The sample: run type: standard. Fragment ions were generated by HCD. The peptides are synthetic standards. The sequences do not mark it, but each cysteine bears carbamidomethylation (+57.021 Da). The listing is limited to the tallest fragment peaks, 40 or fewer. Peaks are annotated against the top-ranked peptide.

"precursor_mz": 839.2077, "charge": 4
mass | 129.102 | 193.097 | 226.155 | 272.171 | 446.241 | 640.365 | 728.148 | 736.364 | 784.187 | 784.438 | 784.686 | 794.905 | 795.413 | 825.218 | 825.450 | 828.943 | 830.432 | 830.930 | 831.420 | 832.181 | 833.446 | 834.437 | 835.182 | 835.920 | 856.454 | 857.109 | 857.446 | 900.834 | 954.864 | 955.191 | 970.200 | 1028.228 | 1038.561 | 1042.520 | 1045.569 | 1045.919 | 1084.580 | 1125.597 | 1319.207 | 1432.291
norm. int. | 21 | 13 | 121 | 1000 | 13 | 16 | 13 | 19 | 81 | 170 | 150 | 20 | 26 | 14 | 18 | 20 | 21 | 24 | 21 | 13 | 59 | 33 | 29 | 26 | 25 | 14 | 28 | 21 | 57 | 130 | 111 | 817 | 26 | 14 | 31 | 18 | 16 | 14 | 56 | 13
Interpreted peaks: {"272.171": "y2", "833.446": "y22^3", "970.200": "y26^3", "784.187": "y28^4", "446.241": "b4", "856.454": "b8", "640.365": "b12^2", "1028.228": "b28^3", "193.097": "a2", "226.155": "internal-PK", "784.438": "y28^4 M+1", "784.686": "y28^4 M+2"}
Suggested sequence: GYPKPLAELPGRPPIFWPGVVQGAPWRDPR (confidence 0.60)